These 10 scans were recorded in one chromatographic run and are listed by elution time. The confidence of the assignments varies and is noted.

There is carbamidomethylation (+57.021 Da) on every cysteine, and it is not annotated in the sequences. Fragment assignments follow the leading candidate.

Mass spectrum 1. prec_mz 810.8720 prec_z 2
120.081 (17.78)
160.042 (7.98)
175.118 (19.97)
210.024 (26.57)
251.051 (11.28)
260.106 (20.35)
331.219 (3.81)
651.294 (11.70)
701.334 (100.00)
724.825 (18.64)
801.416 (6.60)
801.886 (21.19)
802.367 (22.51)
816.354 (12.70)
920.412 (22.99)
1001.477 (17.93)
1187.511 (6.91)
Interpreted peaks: 120.081 imm(F) | 175.118 y1 | 651.294 y12++ | 701.334 y6 | 724.825 y13++ | 816.354 y7 | 920.412 b9 | 1001.477 y9
Proposed sequence: ATFNGEGKDPWGGER - 90%
Theoretical neutral mass: 1619.7328 Da | Precursor neutral mass: 1619.729 Da

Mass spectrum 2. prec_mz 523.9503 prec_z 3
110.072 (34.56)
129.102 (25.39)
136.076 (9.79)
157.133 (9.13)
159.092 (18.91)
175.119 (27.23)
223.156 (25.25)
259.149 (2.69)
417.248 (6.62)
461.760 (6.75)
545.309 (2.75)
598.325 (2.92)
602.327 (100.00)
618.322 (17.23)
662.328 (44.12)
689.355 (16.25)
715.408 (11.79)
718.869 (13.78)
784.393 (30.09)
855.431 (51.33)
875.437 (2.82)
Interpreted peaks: 175.119 y1 | 417.248 y3 | 545.309 y4 | 598.325 b6 | 602.327 y5 | 689.355 b14-H2O++ | 715.408 y6 | 784.393 b8 | 855.431 b9
Proposed sequence: AGDRVVGEAIGQIER - 99%
Theoretical neutral mass: 1568.8271 Da | Precursor neutral mass: 1568.829 Da

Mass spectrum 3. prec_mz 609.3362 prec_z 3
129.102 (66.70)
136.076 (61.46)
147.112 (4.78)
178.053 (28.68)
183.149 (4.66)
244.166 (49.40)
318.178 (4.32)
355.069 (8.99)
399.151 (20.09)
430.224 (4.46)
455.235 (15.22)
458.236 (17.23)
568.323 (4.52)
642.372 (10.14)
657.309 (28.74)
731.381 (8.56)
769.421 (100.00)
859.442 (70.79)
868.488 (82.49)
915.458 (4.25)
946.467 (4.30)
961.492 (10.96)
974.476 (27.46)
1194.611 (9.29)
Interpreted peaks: 129.102 y1-H2O | 136.076 imm(Y) | 147.112 y1 | 318.178 y3 | 430.224 y8++ | 455.235 y4 | 568.323 y5 | 731.381 y6 | 769.421 b7 | 859.442 y8 | 868.488 b8
Proposed sequence: LVRVEGDVVGAYLHGNK - 99%
Theoretical neutral mass: 1824.9846 Da | Precursor neutral mass: 1824.987 Da

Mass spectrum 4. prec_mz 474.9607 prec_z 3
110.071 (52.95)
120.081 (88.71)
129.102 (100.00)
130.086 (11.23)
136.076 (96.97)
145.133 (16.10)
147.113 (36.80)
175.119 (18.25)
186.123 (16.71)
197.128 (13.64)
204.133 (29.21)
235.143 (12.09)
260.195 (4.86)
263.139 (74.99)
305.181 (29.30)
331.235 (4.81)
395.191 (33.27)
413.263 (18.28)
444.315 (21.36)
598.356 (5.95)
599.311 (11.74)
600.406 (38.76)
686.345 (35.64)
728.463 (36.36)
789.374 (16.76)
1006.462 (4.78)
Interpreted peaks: 129.102 y1-H2O | 130.086 y1-NH3 | 147.113 y1 | 186.123 b2 | 260.195 y2 | 331.235 y3 | 413.263 y9++ | 444.315 y4 | 598.356 b6 | 600.406 y6 | 728.463 y8
Proposed sequence: GKLIEGPGAGVLAIK - 99%
Theoretical neutral mass: 1421.8606 Da | Precursor neutral mass: 1421.860 Da

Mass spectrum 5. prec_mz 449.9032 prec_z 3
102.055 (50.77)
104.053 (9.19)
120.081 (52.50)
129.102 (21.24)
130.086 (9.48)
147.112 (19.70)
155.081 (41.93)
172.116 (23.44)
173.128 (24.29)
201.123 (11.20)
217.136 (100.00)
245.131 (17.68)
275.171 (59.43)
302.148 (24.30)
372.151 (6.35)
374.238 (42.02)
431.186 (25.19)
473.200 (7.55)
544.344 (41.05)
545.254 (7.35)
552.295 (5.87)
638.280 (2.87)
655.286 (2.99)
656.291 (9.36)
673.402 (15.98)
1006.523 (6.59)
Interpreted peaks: 102.055 imm(E) | 104.053 imm(M) | 120.081 imm(F) | 129.102 y1-H2O | 130.086 y1-NH3 | 147.112 y1 | 155.081 internal PG | 201.123 y2-NH3 | 217.136 a2 | 245.131 b2 | 275.171 y3 | 302.148 internal PGF | 374.238 y4 | 544.344 y6 | 552.295 y11++ | 1006.523 y10
Proposed sequence: MIPGFEEGLVGAK - 99%
Theoretical neutral mass: 1346.6904 Da | Precursor neutral mass: 1346.688 Da

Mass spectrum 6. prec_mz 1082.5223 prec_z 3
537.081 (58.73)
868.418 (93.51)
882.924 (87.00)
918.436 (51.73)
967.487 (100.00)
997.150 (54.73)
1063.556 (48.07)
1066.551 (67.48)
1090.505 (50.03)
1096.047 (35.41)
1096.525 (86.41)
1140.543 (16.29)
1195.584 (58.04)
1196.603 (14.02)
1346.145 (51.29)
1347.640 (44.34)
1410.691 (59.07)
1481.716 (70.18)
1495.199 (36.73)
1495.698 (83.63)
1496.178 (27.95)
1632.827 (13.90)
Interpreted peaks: 868.418 y8 | 882.924 b15++ | 918.436 b16++ | 967.487 y9 | 1066.551 y10 | 1090.505 b19++ | 1195.584 y11 | 1410.691 y13 | 1481.716 y14
Proposed sequence: [Gln->pyro-Glu]-QTAMHSELHKQIDYVASQEVVSTDFVGSR - 60%; or anything else - 40%
Precursor neutral mass: 3244.545 Da

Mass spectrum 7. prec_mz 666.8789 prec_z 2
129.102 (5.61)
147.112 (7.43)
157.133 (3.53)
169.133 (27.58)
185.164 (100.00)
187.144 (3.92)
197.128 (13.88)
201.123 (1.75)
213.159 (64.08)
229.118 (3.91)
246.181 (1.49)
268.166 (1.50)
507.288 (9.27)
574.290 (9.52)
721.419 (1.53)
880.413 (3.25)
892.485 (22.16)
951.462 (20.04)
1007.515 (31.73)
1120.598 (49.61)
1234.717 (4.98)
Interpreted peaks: 129.102 y1-H2O | 147.112 y1 | 185.164 a2 | 201.123 internal LD-CO | 213.159 b2 | 229.118 internal LD | 246.181 y2 | 507.288 y4 | 721.419 y6 | 892.485 y8 | 1007.515 y9 | 1120.598 y10
Proposed sequence: LVLDGNTINFVK - 99%
Theoretical neutral mass: 1331.7449 Da | Precursor neutral mass: 1331.743 Da

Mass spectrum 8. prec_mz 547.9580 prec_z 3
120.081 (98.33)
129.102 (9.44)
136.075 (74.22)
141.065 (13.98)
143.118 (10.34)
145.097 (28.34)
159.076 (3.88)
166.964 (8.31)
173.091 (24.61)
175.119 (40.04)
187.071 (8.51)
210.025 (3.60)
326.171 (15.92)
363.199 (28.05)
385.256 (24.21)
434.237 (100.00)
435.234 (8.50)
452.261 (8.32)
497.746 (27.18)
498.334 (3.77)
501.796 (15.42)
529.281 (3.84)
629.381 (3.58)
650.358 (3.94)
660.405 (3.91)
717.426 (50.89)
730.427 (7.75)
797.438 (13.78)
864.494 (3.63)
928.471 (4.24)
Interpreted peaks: 120.081 imm(F) | 136.075 imm(Y) | 141.065 internal TG-H2O | 145.097 a2 | 159.076 internal TG | 173.091 b2 | 175.119 y1 | 363.199 y3 | 434.237 y4 | 452.261 y9-H2O++ | 660.405 y6 | 717.426 y7 | 864.494 y8
Proposed sequence: TAYGINTGFGLLASTR - 90%
Theoretical neutral mass: 1640.8522 Da | Precursor neutral mass: 1640.852 Da

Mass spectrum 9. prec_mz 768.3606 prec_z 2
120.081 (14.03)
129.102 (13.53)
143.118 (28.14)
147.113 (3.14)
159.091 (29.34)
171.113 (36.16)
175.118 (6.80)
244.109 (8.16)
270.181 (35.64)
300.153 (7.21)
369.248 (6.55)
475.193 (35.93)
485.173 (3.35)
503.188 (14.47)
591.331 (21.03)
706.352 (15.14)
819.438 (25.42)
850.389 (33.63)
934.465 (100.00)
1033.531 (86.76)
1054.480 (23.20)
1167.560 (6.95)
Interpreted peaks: 159.091 imm(W) | 175.118 y1 | 244.109 internal GW | 475.193 a5 | 485.173 b5-H2O | 503.188 b5 | 591.331 y5 | 706.352 y6 | 819.438 y7 | 934.465 y8 | 1033.531 y9
Proposed sequence: SGDGWVDLDTAIMR - 90%
Theoretical neutral mass: 1534.7086 Da | Precursor neutral mass: 1534.707 Da

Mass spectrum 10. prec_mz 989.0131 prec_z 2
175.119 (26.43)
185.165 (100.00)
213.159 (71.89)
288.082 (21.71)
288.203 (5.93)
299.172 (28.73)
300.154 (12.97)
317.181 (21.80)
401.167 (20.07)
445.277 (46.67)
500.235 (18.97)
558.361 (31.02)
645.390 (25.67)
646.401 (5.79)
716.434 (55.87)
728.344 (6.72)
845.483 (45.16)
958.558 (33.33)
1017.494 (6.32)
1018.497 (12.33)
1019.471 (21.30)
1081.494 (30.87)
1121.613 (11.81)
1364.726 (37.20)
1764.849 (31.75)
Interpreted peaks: 185.165 a2 | 213.159 b2 | 288.082 internal DGD | 299.172 y3-H2O | 300.154 y3-NH3 | 317.181 y3 | 401.167 internal LDGD | 445.277 y4 | 500.235 b5 | 558.361 y5 | 645.390 y6 | 716.434 y7 | 728.344 b7 | 845.483 y8 | 958.558 y9 | 1019.471 b9 | 1121.613 y10 | 1364.726 y12 | 1764.849 y16
Proposed sequence: VLDGDLDQYLEASLKQGL - 50%; or VLDGDIDQYLEASLKQGL - 50%
Precursor neutral mass: 1976.012 Da

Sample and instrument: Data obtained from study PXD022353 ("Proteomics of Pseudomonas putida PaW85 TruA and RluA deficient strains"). The sample was taken from Pseudomonas putida KT2440. Recorded for this sample: strain: PaW85 (KT2440 isogenic); material: whole cells; genotype: wild type; medium: M9 glucose + casamino acids; time: mid-log phase. Enzyme: trypsin. The peptides were measured on LTQ Orbitrap XL.